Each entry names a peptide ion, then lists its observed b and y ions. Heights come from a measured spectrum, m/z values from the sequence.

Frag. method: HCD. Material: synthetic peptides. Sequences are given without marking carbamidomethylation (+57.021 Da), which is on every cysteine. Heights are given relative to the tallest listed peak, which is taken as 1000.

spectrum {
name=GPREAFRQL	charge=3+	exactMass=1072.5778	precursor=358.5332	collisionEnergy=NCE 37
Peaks
mass=132.102;height=633 (y1)
mass=155.081;height=304 (b2)
mass=156.095;height=152 (b3²⁺)
mass=260.160;height=114 (y2)
mass=311.183;height=1000 (b3)
mass=382.208;height=583 (y6²⁺)
mass=407.720;height=759 (b7²⁺)
mass=416.262;height=1000 (y3)
mass=440.225;height=633 (b4)
mass=460.259;height=165 (y7²⁺)
mass=471.749;height=139 (b8²⁺)
mass=508.785;height=89 (y8²⁺)
mass=511.262;height=595 (b5)
mass=563.330;height=886 (y4)
mass=634.367;height=190 (y5)
mass=658.331;height=418 (b6)
mass=763.410;height=114 (y6)
}

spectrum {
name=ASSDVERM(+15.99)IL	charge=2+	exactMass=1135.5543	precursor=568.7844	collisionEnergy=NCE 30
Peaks
mass=132.102;height=390 (y1)
mass=159.076;height=820 (b2)
mass=245.186;height=200 (y2)
mass=361.135;height=370 (b4)
mass=373.177;height=120 (b7²⁺)
mass=388.720;height=80 (y6²⁺)
mass=446.695;height=590 (b8²⁺)
mass=460.204;height=90 (b5)
mass=489.750;height=290 (y8²⁺)
mass=548.323;height=340 (y4)
mass=677.365;height=1000 (y5)
mass=745.348;height=180 (b7)
mass=776.433;height=550 (y6)
mass=891.460;height=610 (y7)
mass=892.383;height=620 (b8)
mass=978.492;height=910 (y8)
mass=1005.467;height=230 (b9)
mass=1065.525;height=100 (y9)
}

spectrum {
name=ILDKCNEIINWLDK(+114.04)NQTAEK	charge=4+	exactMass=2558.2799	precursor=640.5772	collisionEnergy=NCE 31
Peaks
mass=147.113;height=260 (y1)
mass=227.175;height=280 (b2)
mass=276.155;height=200 (y2)
mass=342.202;height=30 (b3)
mass=347.193;height=210 (y3)
mass=437.210;height=260 (b7²⁺)
mass=448.240;height=280 (y4)
mass=466.743;height=100 (y7²⁺)
mass=493.752;height=70 (b8²⁺)
mass=524.257;height=140 (y8²⁺)
mass=576.299;height=170 (y5)
mass=580.799;height=170 (y9²⁺)
mass=607.316;height=50 (b10²⁺)
mass=630.328;height=40 (b5)
mass=673.839;height=380 (y10²⁺)
mass=690.342;height=460 (y6)
mass=700.356;height=40 (b11²⁺)
mass=730.860;height=350 (y11²⁺)
mass=740.036;height=50 (y17³⁺)
mass=744.371;height=90 (b6)
mass=778.378;height=220 (y18³⁺)
mass=787.402;height=260 (y12²⁺)
mass=814.411;height=30 (b13²⁺)
mass=816.073;height=180 (y19³⁺)
mass=843.944;height=70 (y13²⁺)
mass=873.413;height=870 (b7)
mass=932.480;height=290 (y7)
mass=986.498;height=380 (b8)
mass=1045.502;height=40 (y16²⁺)
mass=1047.506;height=1000 (y8)
mass=1099.582;height=40 (b9)
mass=1142.573;height=40 (b18²⁺)
mass=1160.591;height=500 (y9)
mass=1213.625;height=40 (b10)
mass=1346.670;height=150 (y10)
mass=1460.713;height=100 (y11)
}

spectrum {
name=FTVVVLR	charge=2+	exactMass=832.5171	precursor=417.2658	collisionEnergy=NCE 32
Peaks
mass=175.119;height=330 (y1)
mass=249.123;height=180 (b2)
mass=288.203;height=90 (y2)
mass=387.271;height=340 (y3)
mass=486.340;height=770 (y4)
mass=585.408;height=1000 (y5)
mass=686.456;height=370 (y6)
}

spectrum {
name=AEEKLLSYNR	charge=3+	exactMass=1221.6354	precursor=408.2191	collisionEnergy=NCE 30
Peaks
mass=175.119;height=130 (y1)
mass=201.087;height=220 (b2)
mass=270.132;height=30 (y4²⁺)
mass=289.162;height=200 (y2)
mass=330.130;height=50 (b3)
mass=447.264;height=140 (y7²⁺)
mass=452.225;height=380 (y3)
mass=458.225;height=50 (b4)
mass=511.785;height=90 (y8²⁺)
mass=539.257;height=1000 (y4)
mass=571.309;height=160 (b5)
mass=576.306;height=70 (y9²⁺)
mass=652.341;height=650 (y5)
mass=765.425;height=520 (y6)
mass=893.520;height=40 (y7)
}

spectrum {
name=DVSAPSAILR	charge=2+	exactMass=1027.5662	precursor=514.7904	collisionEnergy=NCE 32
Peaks
mass=175.119;height=70 (y1)
mass=215.103;height=260 (b2)
mass=288.203;height=30 (y2)
mass=302.135;height=100 (b3)
mass=328.708;height=300 (y6²⁺)
mass=373.172;height=20 (b4)
mass=401.287;height=20 (y3)
mass=472.324;height=40 (y4)
mass=559.356;height=100 (y5)
mass=656.409;height=1000 (y6)
mass=727.446;height=150 (y7)
mass=814.478;height=710 (y8)
}

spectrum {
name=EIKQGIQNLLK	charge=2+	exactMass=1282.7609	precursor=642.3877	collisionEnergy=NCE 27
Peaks
mass=147.113;height=200 (y1)
mass=243.134;height=80 (b2)
mass=260.197;height=170 (y2)
mass=371.229;height=70 (b3)
mass=373.281;height=50 (y3)
mass=456.251;height=40 (b8²⁺)
mass=457.277;height=20 (y8²⁺)
mass=487.324;height=100 (y4)
mass=499.287;height=160 (b4)
mass=521.324;height=1000 (y9²⁺)
mass=556.309;height=20 (b5)
mass=577.866;height=360 (y10²⁺)
mass=615.382;height=170 (y5)
mass=669.393;height=20 (b6)
mass=728.466;height=80 (y6)
mass=785.488;height=660 (y7)
mass=797.452;height=20 (b7)
mass=911.495;height=30 (b8)
mass=913.547;height=570 (y8)
mass=1024.579;height=70 (b9)
mass=1041.641;height=190 (y9)
mass=1137.663;height=60 (b10)
}

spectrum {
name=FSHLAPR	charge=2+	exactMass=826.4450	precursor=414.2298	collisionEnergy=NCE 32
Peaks
mass=175.119;height=140 (y1)
mass=235.108;height=20 (b2)
mass=272.172;height=130 (y2)
mass=297.180;height=660 (y5²⁺)
mass=340.696;height=220 (y6²⁺)
mass=343.209;height=520 (y3)
mass=372.167;height=120 (b3)
mass=456.293;height=1000 (y4)
mass=485.251;height=10 (b4)
mass=593.352;height=200 (y5)
mass=680.384;height=80 (y6)
}

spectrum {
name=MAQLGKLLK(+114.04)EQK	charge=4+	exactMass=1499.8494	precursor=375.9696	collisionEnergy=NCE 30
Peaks
mass=147.113;height=720 (y1)
mass=203.085;height=510 (b2)
mass=275.171;height=450 (y2)
mass=331.143;height=360 (b3)
mass=404.214;height=370 (y3)
mass=428.260;height=160 (b8²⁺)
mass=500.811;height=1000 (y7²⁺)
mass=529.322;height=780 (y8²⁺)
mass=585.864;height=780 (y9²⁺)
mass=646.352;height=540 (y4)
mass=742.428;height=110 (b7)
mass=759.436;height=590 (y5)
mass=855.512;height=120 (b8)
mass=872.520;height=530 (y6)
mass=1000.615;height=160 (y7)
}

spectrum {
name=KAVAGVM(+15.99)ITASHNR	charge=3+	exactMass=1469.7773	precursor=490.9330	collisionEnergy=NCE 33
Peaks
mass=175.119;height=205 (y1)
mass=200.139;height=154 (b2)
mass=213.614;height=103 (y3²⁺)
mass=257.130;height=180 (y4²⁺)
mass=263.671;height=38 (b6²⁺)
mass=289.162;height=192 (y2)
mass=292.649;height=167 (y5²⁺)
mass=299.208;height=218 (b3)
mass=337.189;height=500 (b7²⁺)
mass=343.172;height=308 (y6²⁺)
mass=370.245;height=154 (b4)
mass=399.714;height=90 (y7²⁺)
mass=426.221;height=282 (y3)
mass=427.266;height=167 (b5)
mass=444.255;height=167 (b9²⁺)
mass=473.232;height=231 (y8²⁺)
mass=513.253;height=705 (y4)
mass=522.766;height=51 (y9²⁺)
mass=526.335;height=808 (b6)
mass=551.277;height=154 (y10²⁺)
mass=584.290;height=1000 (y5)
mass=586.796;height=244 (y11²⁺)
mass=636.330;height=128 (y12²⁺)
mass=671.848;height=103 (y13²⁺)
mass=673.370;height=321 (b7)
mass=685.338;height=987 (y6)
mass=786.454;height=64 (b8)
mass=798.422;height=321 (y7)
mass=945.457;height=90 (y8)
mass=1101.547;height=13 (y10)
}

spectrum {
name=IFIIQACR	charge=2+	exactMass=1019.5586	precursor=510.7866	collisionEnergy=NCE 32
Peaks
mass=175.119;height=120 (y1)
mass=261.160;height=730 (b2)
mass=324.168;height=30 (y5²⁺)
mass=335.150;height=40 (y2)
mass=374.244;height=120 (b3)
mass=406.187;height=170 (y3)
mass=534.245;height=490 (y4)
mass=647.329;height=790 (y5)
mass=760.413;height=1000 (y6)
mass=907.482;height=250 (y7)
}